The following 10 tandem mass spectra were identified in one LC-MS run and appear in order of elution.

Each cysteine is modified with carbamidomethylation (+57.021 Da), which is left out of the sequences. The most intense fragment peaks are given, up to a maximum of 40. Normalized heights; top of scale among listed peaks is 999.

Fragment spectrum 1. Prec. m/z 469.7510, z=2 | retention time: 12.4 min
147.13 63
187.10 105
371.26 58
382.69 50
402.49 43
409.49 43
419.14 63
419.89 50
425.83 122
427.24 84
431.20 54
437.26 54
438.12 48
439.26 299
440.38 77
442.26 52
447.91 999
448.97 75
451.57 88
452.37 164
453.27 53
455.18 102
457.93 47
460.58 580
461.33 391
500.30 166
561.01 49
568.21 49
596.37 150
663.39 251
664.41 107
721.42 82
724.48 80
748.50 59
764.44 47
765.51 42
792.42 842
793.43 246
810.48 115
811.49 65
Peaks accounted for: y1+ = 147.13; y3+ = 439.26; y4+ = 568.21; y5+ = 724.48; b3+ = 371.26; b4+ = 500.30; b5+ = 663.39; b6+ = 792.42; a2+ = 187.10; a6+ = 764.44; precursor-H2O++ = 460.58; y3+ iso1 = 440.38; b5+ iso1 = 664.41; b6+ iso1 = 793.43
Hits:
1. TLREYEK (prob. 99%)

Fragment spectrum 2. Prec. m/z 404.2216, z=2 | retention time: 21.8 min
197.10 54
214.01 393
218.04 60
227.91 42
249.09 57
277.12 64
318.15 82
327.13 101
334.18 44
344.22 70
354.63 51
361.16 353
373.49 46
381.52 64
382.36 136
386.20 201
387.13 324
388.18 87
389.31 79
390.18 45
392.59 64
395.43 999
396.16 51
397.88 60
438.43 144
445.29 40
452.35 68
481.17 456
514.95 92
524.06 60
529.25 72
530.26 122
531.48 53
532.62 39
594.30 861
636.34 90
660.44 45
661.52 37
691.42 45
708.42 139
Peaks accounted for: y3+ = 318.15; y4+ = 481.17; y5+ = 594.30; y6+ = 708.42; y6++ = 354.63; b2+ = 214.01; b3+ = 327.13; b2-NH3+ = 197.10; precursor-H2O++ = 395.43
Hits:
1. VNIYNGK (prob. 99%)

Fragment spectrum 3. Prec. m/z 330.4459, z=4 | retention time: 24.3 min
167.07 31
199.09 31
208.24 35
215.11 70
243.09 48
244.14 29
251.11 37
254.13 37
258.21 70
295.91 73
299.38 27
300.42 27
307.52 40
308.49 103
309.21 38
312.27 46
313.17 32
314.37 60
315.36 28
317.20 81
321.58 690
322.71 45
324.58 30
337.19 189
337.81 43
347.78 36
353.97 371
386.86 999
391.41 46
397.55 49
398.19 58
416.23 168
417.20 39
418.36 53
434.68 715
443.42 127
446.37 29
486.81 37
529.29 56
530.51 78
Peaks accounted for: y3+ = 416.23; y5++ = 337.19; y6++ = 386.86; b9+++ or y9+++ = 353.97; y7++ or b8-H2O++ = 443.42
Hits:
1. QMSSLVTRRLK (prob. 99%)

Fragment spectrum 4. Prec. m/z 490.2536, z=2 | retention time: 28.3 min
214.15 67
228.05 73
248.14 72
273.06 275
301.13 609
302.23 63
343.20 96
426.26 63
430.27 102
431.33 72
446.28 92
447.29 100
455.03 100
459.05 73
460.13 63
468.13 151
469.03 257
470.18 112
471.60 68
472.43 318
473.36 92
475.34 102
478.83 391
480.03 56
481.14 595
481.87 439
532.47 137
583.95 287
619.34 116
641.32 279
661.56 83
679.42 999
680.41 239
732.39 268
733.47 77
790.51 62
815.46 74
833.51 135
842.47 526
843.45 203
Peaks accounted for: y2+ = 248.14; y4+ = 475.34; y5+ = 532.47; y6+ = 679.42; y7+ = 842.47; b2+ = 301.13; b5+ = 619.34; b6+ = 732.39; b7+ = 833.51; y3-H2O+ = 343.20; b3-H2O+ = 430.27; b7-H2O+ = 815.46; a2+ = 273.06; precursor-H2O++ = 481.14; y6+ iso1 = 680.41; b6+ iso1 = 733.47; y7+ iso1 = 843.45
Hits:
1. HYFGNITK (prob. 99%)

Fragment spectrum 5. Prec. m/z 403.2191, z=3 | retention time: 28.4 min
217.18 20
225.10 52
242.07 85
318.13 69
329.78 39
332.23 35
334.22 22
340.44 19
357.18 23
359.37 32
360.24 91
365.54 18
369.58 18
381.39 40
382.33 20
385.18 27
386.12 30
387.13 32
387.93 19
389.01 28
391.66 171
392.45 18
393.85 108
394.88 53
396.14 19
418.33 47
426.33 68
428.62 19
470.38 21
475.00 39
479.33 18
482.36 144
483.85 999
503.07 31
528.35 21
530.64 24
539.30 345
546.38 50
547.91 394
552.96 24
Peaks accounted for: y5++ = 334.22; y7++ = 426.33; y8++ = 483.85; y9++ = 547.91; b2+ = 242.07; b3+ = 357.18; b4+ = 470.38
Hits:
1. LQDLANSYRK (prob. 99%)

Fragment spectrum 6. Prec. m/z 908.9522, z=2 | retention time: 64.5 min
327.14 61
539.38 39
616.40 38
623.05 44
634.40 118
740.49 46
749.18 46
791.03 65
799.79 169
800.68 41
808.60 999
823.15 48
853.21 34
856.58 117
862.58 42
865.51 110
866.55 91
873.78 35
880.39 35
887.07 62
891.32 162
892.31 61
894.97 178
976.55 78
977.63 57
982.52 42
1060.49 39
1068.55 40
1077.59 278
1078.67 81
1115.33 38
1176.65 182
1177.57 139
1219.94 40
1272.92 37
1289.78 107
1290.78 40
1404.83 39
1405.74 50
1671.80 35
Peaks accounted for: y5+ = 634.40; y7+ = 862.58; y8+ = 976.55; y9+ = 1077.59; y9++ = 539.38; y10+ = 1176.65; y11+ = 1289.78; y12+ = 1404.83; y14++ = 808.60; y15++ = 865.51; b7+ = 740.49; b10+ = 1068.55; y5-H2O+ = 616.40; y9-NH3+ = 1060.49; y15-H2O++ = 856.58; y8+ iso1 = 977.63; y9+ iso1 = 1078.67; y10+ iso1 = 1177.57; y11+ iso1 = 1290.78
Hits:
1. SNPNDLVTNIDKETEK (prob. 99%)

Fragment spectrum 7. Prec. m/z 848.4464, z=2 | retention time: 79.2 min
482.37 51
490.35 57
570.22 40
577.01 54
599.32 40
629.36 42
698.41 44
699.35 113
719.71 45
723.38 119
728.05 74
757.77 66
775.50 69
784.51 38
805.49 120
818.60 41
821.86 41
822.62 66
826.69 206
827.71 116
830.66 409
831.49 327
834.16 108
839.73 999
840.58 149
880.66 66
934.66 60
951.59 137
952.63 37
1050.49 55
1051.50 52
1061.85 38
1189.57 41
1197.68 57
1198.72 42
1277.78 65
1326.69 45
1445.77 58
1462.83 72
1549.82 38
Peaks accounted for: y5+ = 490.35; y8+ = 880.66; y9+ = 951.59; y11+ = 1197.68; y11++ = 599.32; y12+ = 1326.69; y13++ = 728.05; y14++ = 784.51; b11+ = 1277.78; b13+ = 1462.83; b14+ = 1549.82; y9-NH3+ = 934.66; b4-NH3+ = 482.37; b5-NH3+ = 629.36; b13-NH3+ = 1445.77; precursor-H2O++ = 839.73; y9+ iso1 = 952.63; y11+ iso1 = 1198.72
Hits:
1. QLQEFVARFSANASK (prob. 99%)

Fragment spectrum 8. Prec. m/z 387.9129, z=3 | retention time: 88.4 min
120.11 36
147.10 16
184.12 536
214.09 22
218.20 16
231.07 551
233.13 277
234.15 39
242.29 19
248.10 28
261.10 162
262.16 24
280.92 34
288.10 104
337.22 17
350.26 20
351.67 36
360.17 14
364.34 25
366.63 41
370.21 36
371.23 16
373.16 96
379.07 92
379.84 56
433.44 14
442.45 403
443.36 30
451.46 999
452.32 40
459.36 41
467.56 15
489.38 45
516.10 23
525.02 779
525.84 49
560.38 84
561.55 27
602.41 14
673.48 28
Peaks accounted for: y1+ = 147.10; y4+ = 459.36; y5+ = 560.38; y5++ = 280.92; y6+ = 673.48; y8++ = 451.46; y9++ = 525.02; b2+ = 261.10; b4+ = 489.38; b5+ = 602.41; y3-H2O+ = 370.21; b3-NH3+ = 373.16; b7-H2O++ = 379.07; a2+ = 233.13; immonium F = 120.11; y5+ iso1 = 561.55
Hits:
1. LFEVITALKK (prob. 99%)

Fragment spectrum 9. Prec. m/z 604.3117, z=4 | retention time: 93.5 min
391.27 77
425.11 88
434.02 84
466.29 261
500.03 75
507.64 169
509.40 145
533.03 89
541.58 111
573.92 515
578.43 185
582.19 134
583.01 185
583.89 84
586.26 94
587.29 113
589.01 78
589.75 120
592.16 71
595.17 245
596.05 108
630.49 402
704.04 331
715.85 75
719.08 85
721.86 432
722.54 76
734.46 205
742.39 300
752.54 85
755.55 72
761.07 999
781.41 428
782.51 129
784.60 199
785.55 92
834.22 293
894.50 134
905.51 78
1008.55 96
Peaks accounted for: y8++ = 509.40; y9++ = 573.92; y10++ = 630.49; y11++ = 704.04; y12++ = 761.07; b7+ = 781.41; b7++ = 391.27; b8+ = 894.50; b9+ = 1008.55; b10++ = 578.43; b7+ iso1 = 782.51
Hits:
1. [-17.0265]-QITHGNFINFLESENREVRK (prob. 90%)

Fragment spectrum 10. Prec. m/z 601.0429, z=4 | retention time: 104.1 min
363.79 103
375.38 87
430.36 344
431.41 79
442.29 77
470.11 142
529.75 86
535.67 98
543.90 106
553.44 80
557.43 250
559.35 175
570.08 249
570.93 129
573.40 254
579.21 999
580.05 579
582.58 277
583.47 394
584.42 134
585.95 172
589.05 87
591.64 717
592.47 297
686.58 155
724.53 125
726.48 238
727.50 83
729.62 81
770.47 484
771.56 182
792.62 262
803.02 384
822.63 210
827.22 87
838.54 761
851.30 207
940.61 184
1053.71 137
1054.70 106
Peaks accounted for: y5+ = 579.21; y6+ = 726.48; y6++ = 363.79; b8++ = 470.11; b9+ = 1053.71; b14++ = 803.02; b15++ = 838.54; b17++ = 940.61; b13-H2O++ = 729.62; y6+ iso1 = 727.50; b9+ iso1 = 1054.70
Hits:
1. VETLSDHRDMSFGEAFGVYIK (prob. 90%)

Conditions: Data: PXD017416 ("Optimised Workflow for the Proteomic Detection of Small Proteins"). This one is from Bacillus subtilis subsp. subtilis str. 168. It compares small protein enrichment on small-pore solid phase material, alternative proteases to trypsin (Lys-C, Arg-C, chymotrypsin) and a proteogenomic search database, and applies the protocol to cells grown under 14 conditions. Sample conditions: strain: 168 trp+; material: cells; extract: Lys-C digest; method: LTQ Orbitrap Elite, CID. The enzyme used for digestion was trypsin. Fragmented using CID. MS2 resolution: low (0.5 m/z tolerance).